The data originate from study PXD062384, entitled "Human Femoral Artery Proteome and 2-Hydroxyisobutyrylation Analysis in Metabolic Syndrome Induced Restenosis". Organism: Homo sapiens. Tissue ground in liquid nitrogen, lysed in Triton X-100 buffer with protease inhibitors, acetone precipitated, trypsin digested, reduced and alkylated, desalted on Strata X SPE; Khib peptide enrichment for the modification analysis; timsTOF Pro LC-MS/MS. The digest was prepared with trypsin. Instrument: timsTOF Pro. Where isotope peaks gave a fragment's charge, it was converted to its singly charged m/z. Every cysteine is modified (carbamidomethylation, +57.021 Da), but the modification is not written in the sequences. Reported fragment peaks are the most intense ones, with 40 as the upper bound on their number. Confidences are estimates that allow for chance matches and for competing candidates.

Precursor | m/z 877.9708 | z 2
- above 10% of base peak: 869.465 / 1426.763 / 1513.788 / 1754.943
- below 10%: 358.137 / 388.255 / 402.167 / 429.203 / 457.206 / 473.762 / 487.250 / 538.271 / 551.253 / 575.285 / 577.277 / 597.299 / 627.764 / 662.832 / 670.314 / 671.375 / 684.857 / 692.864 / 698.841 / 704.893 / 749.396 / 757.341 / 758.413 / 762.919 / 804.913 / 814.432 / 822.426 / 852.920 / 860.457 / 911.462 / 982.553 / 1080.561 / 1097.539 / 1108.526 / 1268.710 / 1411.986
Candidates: {"LQSSASSIHSLQQQLK": 0.90}
Modified residues: none
Elemental formula: C74H127N23O26
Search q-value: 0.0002
Protein: Ubiquitin-conjugating enzyme E2 variant 3 (UEVLD, Q8IX04)
Location: 455-470
Observed mass: 1753.927 Da
Residues the ladder does not order: L1-Q2, S4-A5, S6-H9, S10-Q13, Q14-L15
Assigned peaks: 388.255 y3; 1268.710 y11; 1426.763 y13; 1513.788 y14; 487.250 b5; 911.462 b9; 804.913 b15^2+; 704.893 y13-H2O^2+; 869.465 prec-NH3^2+; 1754.943 prec